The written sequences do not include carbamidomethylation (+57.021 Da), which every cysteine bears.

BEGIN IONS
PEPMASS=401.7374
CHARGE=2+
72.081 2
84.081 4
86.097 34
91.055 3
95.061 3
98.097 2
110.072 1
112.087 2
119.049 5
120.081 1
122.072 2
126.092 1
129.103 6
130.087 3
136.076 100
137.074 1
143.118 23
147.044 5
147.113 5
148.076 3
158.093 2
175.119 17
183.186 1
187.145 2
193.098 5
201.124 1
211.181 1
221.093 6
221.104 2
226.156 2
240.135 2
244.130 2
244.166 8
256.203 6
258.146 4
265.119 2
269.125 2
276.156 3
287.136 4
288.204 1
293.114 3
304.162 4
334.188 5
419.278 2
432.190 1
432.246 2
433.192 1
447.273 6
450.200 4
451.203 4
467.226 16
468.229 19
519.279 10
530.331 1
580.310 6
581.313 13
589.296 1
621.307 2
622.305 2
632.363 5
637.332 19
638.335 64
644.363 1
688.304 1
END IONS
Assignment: (ac)-KIGSVEK
Reliability: 95%
PTMs: acetylation on the N-terminus; Monoisotopic mass: 801.4596 Da; Bonds covered: 4 of 6; Neutral mass: 801.460 Da
What each peak is:
638.335: b_6-H2O+
86.097: immonium L/I
143.118: a_1+
519.279: y_5+
129.103: y_1-H2O+
256.203: a_2+
147.113: y_1+
632.363: y_6+
84.081: immonium K-NH3
258.146: y_2-H2O+
276.156: y_2+
130.087: y_1-NH3+
72.081: immonium V
244.130: GSV internal

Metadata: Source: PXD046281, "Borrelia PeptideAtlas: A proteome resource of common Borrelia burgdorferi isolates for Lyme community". The biological source of the sample is Borreliella burgdorferi. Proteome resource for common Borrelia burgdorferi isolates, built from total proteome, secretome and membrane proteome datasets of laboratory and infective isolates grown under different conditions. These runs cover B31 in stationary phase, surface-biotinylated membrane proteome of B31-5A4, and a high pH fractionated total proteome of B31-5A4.